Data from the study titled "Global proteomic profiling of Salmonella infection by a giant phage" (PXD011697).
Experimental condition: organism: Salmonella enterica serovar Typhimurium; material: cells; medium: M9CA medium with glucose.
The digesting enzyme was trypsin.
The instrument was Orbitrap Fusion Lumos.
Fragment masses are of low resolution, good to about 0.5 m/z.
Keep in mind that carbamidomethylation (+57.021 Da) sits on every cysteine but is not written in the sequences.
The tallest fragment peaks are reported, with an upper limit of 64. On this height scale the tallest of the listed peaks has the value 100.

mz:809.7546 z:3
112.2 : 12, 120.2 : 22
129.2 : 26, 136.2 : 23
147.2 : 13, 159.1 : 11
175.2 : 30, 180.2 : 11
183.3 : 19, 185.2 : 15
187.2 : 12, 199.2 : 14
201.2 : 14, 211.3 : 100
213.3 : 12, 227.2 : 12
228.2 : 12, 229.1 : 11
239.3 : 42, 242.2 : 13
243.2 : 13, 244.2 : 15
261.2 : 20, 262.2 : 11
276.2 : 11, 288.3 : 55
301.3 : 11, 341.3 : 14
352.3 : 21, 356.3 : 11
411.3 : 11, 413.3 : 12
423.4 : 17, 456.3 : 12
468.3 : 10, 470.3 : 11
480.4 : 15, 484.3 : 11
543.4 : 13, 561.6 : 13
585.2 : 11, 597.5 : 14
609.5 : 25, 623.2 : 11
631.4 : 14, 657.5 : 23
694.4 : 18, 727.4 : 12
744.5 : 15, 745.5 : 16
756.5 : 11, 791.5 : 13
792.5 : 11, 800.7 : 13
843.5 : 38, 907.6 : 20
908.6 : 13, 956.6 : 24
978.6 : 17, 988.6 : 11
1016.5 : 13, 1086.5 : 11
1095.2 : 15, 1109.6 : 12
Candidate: [Delta:H(2)C(2)]-IVGDDEADFKQNLISVNSPIAR (85%)
Calculated mass: 2426.2442 Da
Matched intensity: 37%
Cleavages seen: 11 of 21
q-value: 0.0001
Order taken from the database: I1-V2, G3-D4, D5-F9, K10-L13, I20-A21
Annotation: 112.2 -> a(1), 120.2 -> F immonium, 175.2 -> y(1), 180.2 -> y(3)^2+, 211.3 -> a(2), 228.2 -> y(2)-18, 239.3 -> b(2), 341.3 -> y(3)-18, 411.3 -> b(4), 456.3 -> y(4), 543.4 -> y(5), 657.5 -> y(6), 727.4 -> b(13)-18^2+, 756.5 -> y(7), 843.5 -> y(8), 956.6 -> y(9), 988.6 -> b(9), 1095.2 -> y(20)^2+